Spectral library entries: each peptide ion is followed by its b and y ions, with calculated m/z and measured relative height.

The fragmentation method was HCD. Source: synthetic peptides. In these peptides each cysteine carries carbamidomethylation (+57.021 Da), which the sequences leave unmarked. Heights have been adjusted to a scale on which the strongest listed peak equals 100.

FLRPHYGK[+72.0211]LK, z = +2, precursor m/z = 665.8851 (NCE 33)
147.113 55 y1
260.197 36 y2
261.160 6 b2
417.261 43 b3
436.232 12 b7^2
460.313 10 y3
517.334 17 y4
535.809 8 y8^2
536.290 100 b8^2
592.832 33 b9^2
651.373 26 b5
680.398 18 y5
814.436 17 b6
871.457 27 b7
914.509 49 y7
1070.611 10 y8
1071.573 56 b8
1184.657 22 b9

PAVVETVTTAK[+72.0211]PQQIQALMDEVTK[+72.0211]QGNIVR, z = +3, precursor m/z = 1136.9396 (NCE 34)
169.097 47 b2
175.119 58 y1
268.166 74 b3
274.187 27 y2
367.234 39 b4
387.271 20 y3
496.277 46 b5
501.314 16 y4
558.336 66 y5
597.324 39 b6
686.394 72 y6
696.393 19 b7
797.440 19 b8
818.451 5 b15^2
886.510 51 y7
898.488 9 b9
969.525 10 b10
987.558 100 y8
1086.627 43 y9
1169.641 21 b11
1215.669 55 y10
1330.696 73 y11
1394.753 9 b13
1461.737 75 y12
1574.821 37 y13
1645.858 33 y14
1773.916 18 y15
1887.000 5 y16

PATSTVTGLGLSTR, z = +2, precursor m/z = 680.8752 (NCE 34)
169.097 54 b2
175.119 50 y1
270.145 33 b3
276.167 5 y2
357.177 8 b4
363.199 8 y3
458.225 9 b5
533.304 21 y5
646.388 6 y6
703.410 39 y7
804.457 100 y8
903.526 47 y9
1004.573 29 y10
1091.605 40 y11
1192.653 63 y12
1263.690 32 y13

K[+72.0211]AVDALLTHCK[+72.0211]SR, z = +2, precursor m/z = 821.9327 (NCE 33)
175.119 23 y1
262.151 13 y2
272.160 100 b2
371.229 83 b3
462.267 15 y3
486.256 36 b4
557.293 23 b5
670.377 9 b6
884.509 4 b8

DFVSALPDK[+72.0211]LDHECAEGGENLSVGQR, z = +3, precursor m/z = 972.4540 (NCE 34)
175.119 86 y1
263.103 100 b2
360.199 32 y3
362.171 33 b3
520.240 13 b5
546.299 24 y5
1016.512 38 y10
1145.555 23 y11
1307.092 27 b24^2
1699.763 27 b14

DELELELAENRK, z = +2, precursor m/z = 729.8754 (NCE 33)
147.113 13 y1
245.077 100 b2
358.161 42 b3
417.257 26 y3
486.777 8 y8^2
487.203 40 b4
546.299 15 y4
551.299 13 y9^2
607.841 7 y10^2
617.337 47 y5
729.330 15 b6
730.421 64 y6
859.463 76 y7
972.547 78 y8
1101.590 55 y9
1214.674 12 y10

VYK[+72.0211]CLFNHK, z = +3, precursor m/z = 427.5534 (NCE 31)
147.113 100 y1
263.139 10 b2
273.145 11 y4^2
284.172 51 y2
398.215 53 y3
409.703 38 y6^2
463.255 23 b3
545.283 78 y4
658.367 38 y5

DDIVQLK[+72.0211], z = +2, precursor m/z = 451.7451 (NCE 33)
231.061 73 b2
344.145 11 b3
460.277 79 y3
559.345 100 y4
672.429 44 y5
787.456 13 y6

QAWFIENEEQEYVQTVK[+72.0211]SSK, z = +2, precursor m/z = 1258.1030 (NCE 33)
147.113 10 y1
200.103 36 b2
234.145 18 y2
321.177 49 y3
386.182 87 b3
521.293 100 y4
533.251 34 b4
620.361 35 y5
646.335 6 b5
721.409 52 y6
849.468 52 y7
948.536 37 y8
1111.599 32 y9
1240.642 26 y10
1368.701 10 y11
1404.607 5 b11
1497.743 19 y12
1626.786 8 y13
1740.829 15 y14
1869.871 13 y15

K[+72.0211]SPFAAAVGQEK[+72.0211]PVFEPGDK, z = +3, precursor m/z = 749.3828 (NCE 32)
147.113 16 y1
288.155 22 b2
319.161 5 y3
337.679 1 b6^2
373.198 2 b7^2
416.214 90 y4
422.732 1 b8^2
444.727 2 y8^2
451.243 3 b9^2
532.277 12 b4
544.785 5 y9^2
545.257 13 y5
579.793 2 b11^2
603.314 13 b5
673.335 5 y11^2
674.351 8 b6
679.851 2 b12^2
692.325 25 y6
728.378 4 b13^2
745.388 21 b7
786.899 2 y14^2
791.393 10 y7
822.417 2 y15^2
844.456 17 b8
888.446 100 y8
901.478 5 b9
915.967 2 b16^2
931.470 2 y17^2
979.997 1 y18^2
993.004 2 b18^2
1029.536 9 b10
1088.562 13 y9
1158.579 4 b11
1217.605 5 y10
1358.695 1 b12
1402.685 1 y12